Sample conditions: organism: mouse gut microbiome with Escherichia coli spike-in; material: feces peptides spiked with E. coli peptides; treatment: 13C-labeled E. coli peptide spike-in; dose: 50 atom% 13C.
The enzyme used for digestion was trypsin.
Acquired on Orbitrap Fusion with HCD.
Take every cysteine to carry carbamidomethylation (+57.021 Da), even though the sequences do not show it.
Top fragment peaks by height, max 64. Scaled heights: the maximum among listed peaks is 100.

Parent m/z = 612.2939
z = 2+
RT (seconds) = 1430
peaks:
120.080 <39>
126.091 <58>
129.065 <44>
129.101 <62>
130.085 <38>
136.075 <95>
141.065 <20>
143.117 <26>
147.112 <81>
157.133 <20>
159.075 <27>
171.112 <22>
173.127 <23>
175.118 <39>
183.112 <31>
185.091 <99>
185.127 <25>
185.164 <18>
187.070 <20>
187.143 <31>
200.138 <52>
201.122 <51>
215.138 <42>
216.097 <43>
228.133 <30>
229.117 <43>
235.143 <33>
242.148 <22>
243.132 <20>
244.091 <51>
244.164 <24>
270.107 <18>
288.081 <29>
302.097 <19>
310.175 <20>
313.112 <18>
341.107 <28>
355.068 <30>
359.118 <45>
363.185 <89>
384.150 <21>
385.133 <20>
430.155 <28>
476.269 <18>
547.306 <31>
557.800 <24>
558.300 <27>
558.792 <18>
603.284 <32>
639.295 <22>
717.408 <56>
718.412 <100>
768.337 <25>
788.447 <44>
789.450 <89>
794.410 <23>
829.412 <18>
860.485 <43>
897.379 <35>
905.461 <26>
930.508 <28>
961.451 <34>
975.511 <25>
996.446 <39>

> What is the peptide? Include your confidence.
QVVEEFESEK
Probability: 0.99

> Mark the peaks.
y3+ 363.19 | y1+ 147.11 | y1-H2O+ 129.10 | a2+ 200.14 | y8+ 996.45 | immonium F 120.08 | y1-NH3+ 130.09 | y7+ 897.38 | p-H2O++ 603.28 | b2+ 228.13 | y6+ 768.34 | y5+ 639.30 | b3-NH3+ 310.18